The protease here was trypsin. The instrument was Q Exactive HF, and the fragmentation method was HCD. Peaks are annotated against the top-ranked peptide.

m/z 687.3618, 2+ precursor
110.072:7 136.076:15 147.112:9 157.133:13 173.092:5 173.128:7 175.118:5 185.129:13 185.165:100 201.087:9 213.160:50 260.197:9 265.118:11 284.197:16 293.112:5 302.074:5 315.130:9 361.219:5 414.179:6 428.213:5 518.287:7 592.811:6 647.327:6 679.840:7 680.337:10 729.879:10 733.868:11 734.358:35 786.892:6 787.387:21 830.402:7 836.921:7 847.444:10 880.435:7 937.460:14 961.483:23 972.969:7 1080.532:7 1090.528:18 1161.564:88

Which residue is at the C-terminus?
The residue is lysine (K).

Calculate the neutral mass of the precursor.
It comes to 1372.709 Da, via (m/z − 1.00728) × 2.

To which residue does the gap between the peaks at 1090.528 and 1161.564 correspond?
The gap amounts to 71.036; the matching residue is alanine (A) at residue mass 71.037.

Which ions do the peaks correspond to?
147.112 (y1 +K), 260.197 (y2 +I), 518.287 (y4 +EE), 647.327 (y5 +E), 734.358 (y6 +S), 847.444 (y7 +L), 961.483 (y8 +N), 1090.528 (y9 +E), 1161.564 (y10 +A), 213.160 (b2 +VI), 284.197 (b3 +A), 185.165 (a2), 157.133 (internal IA-CO), 173.092 (internal AE-CO), 185.129 (internal IA), 201.087 (internal AE), 315.130 (internal AEN), 428.213 (internal IAEN)

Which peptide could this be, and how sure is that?
1) VIAENLSEEEIK (prob. 0.99)